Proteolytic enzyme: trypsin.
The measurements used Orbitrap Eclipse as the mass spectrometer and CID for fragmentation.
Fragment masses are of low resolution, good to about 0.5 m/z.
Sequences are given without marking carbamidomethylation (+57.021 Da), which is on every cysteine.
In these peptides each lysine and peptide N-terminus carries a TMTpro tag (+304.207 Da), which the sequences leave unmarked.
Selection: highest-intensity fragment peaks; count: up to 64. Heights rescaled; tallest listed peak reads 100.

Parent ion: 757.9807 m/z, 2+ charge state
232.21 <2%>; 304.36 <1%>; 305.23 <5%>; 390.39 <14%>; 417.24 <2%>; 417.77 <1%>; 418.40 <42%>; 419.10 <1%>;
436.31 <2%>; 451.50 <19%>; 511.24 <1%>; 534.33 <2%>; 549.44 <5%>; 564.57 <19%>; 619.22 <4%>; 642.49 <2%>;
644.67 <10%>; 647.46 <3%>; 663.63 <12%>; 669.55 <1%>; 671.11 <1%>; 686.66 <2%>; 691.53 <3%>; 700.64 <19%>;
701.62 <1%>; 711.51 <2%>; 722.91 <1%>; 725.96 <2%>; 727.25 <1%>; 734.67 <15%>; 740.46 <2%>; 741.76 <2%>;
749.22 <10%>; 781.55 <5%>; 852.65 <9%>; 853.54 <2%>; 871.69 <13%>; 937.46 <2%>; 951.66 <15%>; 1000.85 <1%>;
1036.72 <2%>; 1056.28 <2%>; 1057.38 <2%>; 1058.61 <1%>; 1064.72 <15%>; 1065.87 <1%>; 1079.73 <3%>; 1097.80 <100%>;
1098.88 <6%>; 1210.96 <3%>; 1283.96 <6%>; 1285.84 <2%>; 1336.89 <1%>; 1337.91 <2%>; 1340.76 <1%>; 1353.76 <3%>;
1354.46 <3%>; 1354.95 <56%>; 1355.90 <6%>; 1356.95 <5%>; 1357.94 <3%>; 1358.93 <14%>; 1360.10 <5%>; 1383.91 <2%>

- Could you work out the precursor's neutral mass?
  With 1.00728 as the proton mass, (m/z − 1.00728) × 2 = 1513.947 Da.

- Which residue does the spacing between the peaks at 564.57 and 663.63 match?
  The gap equals 99.06 and corresponds to valine (V), which has a residue mass of 99.07.

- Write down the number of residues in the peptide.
  It has 8 residues.

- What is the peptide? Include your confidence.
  {"LPEHAVLK": "99%"}

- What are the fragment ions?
  390.39: a1; 418.40: b1; 436.31: y5²⁺; 451.50: y1; 549.44: y7²⁺; 564.57: y2; 644.67: b3; 663.63: y3; 734.67: y4; 749.22: parent-H2O²⁺; 781.55: b4; 852.65: b5; 853.54: b5 M+1; 871.69: y5; 951.66: b6; 1064.72: b7; 1065.87: b7 M+1; 1079.73: y7-H2O; 1097.80: y7; 1098.88: y7 M+1

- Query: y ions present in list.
  y1, y2, y3, y4, y5 and y7.